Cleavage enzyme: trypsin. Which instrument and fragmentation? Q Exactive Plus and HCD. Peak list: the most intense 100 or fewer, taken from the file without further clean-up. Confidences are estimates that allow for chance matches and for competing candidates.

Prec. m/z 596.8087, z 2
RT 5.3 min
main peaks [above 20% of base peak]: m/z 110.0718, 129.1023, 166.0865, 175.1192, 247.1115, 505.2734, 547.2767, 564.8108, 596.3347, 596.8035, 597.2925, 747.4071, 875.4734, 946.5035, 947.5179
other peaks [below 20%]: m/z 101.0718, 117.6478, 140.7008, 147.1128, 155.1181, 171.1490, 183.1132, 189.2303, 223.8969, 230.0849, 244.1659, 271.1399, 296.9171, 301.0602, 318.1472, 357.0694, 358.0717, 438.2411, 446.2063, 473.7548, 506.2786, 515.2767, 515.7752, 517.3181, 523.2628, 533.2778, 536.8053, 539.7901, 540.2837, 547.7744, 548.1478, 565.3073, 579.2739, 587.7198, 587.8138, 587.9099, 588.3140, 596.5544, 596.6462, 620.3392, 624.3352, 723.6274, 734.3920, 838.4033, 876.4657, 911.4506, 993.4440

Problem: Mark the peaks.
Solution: 175.1192 = y1 +R | 505.2734 = y5 | 747.4071 = y6 +K(gg) | 875.4734 = y7 +Q | 438.2411 = y7++ | 946.5035 = y8 +A | 473.7548 = y8++ | 547.2767 = y9++ +M(ox) | 247.1115 = b2 +VM(ox) | 318.1472 = b3 +A | 446.2063 = b4 +Q | 515.2767 = y9-CH4SO++ | 183.1132 = b2-CH4SO | 564.8108 = p-CH4SO++ | 587.8138 = p-H2O++ | 101.0718 = Q immonium | 506.2786 = y5 M+1 | 515.7752 = y9-CH4SO++ M+1 | 547.7744 = y9++ M+1 | 565.3073 = p-CH4SO++ M+1 | 588.3140 = p-H2O++ M+1

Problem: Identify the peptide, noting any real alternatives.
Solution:
1. VM(ox)AQK(gg)GSSVR, probability 0.99

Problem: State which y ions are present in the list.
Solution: y1, y5, y6, y7, y8 and y9.

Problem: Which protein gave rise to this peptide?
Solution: Probable cytosolic oligopeptidase A (CYOP, Q949P2), residues 443 to 452; it is shared, with other genes numbering 5.